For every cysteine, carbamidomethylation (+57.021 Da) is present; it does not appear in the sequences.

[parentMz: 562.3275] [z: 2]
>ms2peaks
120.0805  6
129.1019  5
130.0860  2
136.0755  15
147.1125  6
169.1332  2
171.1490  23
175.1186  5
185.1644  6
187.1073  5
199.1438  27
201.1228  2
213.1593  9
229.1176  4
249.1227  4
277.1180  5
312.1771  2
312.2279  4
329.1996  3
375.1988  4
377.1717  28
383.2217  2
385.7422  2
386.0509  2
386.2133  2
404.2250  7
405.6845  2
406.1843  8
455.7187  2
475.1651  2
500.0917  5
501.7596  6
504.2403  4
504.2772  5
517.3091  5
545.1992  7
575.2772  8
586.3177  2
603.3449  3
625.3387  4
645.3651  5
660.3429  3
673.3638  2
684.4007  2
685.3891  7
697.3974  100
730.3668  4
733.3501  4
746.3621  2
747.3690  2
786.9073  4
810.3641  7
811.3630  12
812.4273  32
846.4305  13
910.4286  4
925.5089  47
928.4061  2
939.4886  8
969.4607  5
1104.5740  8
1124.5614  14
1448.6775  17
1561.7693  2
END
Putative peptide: VVIDPTINPR (99%)
Elemental formula: C50H86N14O15
Explained intensity: 49%
Backbone bonds with an ion: 5 of 9
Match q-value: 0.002
Fragment assignments:
171.1490 → a(2)
175.1186 → y(1)
185.1644 → internal-VI-CO
199.1438 → b(2)
201.1228 → internal-ID-CO
213.1593 → internal-VI
229.1176 → internal-ID
312.2279 → b(3)
386.2133 → y(3)
504.2772 → y(9)-NH3++
697.3974 → y(6)
812.4273 → y(7)
925.5089 → y(8)

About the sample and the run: The sample was sourced from Mus musculus. Sample details: material: CD4+ effector T cells; extract: Strep-Tactin affinity purification of PD-1 complexes. Cleaved with trypsin. Measurements were performed with Orbitrap Fusion Lumos as the instrument. The peak lists were processed by MaxQuant, which moves fragments of known charge to their 1+ m/z.